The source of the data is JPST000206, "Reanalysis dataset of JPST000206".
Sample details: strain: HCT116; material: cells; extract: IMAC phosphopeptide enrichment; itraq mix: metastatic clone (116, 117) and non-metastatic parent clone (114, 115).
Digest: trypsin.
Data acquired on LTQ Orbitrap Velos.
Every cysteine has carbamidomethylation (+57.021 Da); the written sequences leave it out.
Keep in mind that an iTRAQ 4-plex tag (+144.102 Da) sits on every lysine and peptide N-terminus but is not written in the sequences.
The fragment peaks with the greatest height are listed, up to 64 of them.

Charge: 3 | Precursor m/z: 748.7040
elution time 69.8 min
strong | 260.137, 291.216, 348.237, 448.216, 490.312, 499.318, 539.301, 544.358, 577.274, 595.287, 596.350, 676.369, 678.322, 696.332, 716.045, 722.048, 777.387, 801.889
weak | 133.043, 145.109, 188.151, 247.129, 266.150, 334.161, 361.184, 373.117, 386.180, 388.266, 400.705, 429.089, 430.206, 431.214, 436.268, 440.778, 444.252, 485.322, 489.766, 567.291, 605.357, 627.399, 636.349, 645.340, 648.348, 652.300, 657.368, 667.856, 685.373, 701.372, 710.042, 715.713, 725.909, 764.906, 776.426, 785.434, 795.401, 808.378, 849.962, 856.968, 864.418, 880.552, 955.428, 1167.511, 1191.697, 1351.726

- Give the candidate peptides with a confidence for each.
  DTSFTVCPDVPRT(ph)PVGK
Reliability: 99%

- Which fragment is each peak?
  133.043 (immonium C(cam)), 145.109 (tag ion), 260.137 (b1), 291.216 (y1), 348.237 (y2), 361.184 (b2), 373.117 (internal-CPD), 430.206 (b3-H2O), 440.778 (y7-H3PO4++), 448.216 (b3), 489.766 (y7++), 490.312 (y8-H3PO4++), 539.301 (y8++), 544.358 (y4), 567.291 (a4), 577.274 (b4-H2O), 595.287 (b4), 596.350 (y10-H3PO4++), 627.399 (y5-H3PO4), 645.340 (y10++), 676.369 (y11-H3PO4++), 678.322 (b5-H2O), 696.332 (b5), 716.045 (precursor-H3PO4+++), 725.909 (y12-H3PO4++), 776.426 (y13-H3PO4++), 777.387 (b6-H2O), 795.401 (b6), 801.889 (b13-H3PO4++), 849.962 (y14-H3PO4++), 880.552 (y7-H3PO4), 955.428 (b7), 1167.511 (b9), 1191.697 (y10-H3PO4), 1351.726 (y11-H3PO4)

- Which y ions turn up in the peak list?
  y1, y2, y4, y7, y8 and y10.

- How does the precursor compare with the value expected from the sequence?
  0.0 ppm, based on a calculated m/z of 748.7040.